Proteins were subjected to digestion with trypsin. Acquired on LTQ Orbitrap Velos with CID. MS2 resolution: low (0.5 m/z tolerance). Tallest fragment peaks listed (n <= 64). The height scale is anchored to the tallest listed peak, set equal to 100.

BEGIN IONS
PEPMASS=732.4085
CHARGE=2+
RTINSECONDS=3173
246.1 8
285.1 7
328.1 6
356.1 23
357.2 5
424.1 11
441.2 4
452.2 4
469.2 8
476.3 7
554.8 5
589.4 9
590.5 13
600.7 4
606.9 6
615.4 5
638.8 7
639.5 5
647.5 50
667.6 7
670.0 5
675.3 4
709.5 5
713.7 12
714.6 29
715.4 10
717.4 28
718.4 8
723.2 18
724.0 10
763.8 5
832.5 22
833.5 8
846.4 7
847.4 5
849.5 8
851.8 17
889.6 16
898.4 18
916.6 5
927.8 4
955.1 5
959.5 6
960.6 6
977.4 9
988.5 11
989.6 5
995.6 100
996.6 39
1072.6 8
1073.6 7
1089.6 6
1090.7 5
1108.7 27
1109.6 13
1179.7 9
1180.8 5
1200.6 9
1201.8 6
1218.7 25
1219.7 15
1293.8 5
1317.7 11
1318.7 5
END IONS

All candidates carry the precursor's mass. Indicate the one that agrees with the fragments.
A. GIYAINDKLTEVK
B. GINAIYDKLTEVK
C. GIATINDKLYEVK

Answer: B (GINAIYDKLTEVK).

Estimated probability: 99%
Explained peaks: 246.1 y2 | 476.3 y4 | 589.4 y5 | 717.4 y6 | 832.5 y7 | 995.6 y8 | 1108.7 y9 | 554.8 y9++ | 1179.7 y10 | 590.5 y10++ | 1293.8 y11 | 647.5 y11++ | 285.1 b3 | 356.1 b4 | 469.2 b5 | 988.5 b9 | 1089.6 b10 | 1218.7 b11 | 1317.7 b12 | 452.2 b5-NH3 | 615.4 b6-NH3 | 1072.6 b10-NH3 | 1200.6 b11-H2O | 328.1 a4 | 441.2 a5 | 718.4 y6 iso1 | 833.5 y7 iso1 | 989.6 b9 iso1 | 996.6 y8 iso1 | 1073.6 b10-NH3 iso1 | 1109.6 y9 iso1 | 1180.8 y10 iso1 | 1219.7 b11 iso1 | 1318.7 b12 iso1